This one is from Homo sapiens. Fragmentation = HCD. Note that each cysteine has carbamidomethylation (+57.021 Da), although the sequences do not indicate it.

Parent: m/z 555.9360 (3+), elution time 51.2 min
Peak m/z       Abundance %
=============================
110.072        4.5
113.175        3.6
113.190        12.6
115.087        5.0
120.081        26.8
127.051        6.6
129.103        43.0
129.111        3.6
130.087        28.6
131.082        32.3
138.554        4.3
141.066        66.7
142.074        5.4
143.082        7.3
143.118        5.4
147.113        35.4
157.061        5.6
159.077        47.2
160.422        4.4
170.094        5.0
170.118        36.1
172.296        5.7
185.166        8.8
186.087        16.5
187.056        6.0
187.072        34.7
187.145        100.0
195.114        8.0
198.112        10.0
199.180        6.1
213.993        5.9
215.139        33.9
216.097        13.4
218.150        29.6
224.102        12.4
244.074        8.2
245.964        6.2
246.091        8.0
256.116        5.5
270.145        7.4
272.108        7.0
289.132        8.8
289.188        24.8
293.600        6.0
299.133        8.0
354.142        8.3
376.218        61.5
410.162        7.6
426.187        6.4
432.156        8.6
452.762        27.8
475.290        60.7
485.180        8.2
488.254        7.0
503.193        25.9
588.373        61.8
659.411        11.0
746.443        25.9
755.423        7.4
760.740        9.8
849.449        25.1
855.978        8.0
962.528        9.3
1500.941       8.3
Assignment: [+43.0058]-DMGGAATICSAIVSAAK (confidence 99%)
Precursor error: -0.0 ppm; Backbone bonds with an ion: 8 of 16; Protein: Cytosol aminopeptidase (LAP3, P28838); Taxon: Homo sapiens; Neutral mass: 1664.786 Da; Order not fixed by the main ion series: D1-C9
Marked peaks:
- y1-H2O, 129.103
- y1-NH3, 130.087
- y1, 147.113
- GGA internal, 186.087
- y2, 218.150
- MGG internal, 246.091
- y3, 289.188
- y4, 376.218
- y5, 475.290
- y6, 588.373
- y7, 659.411
- y8, 746.443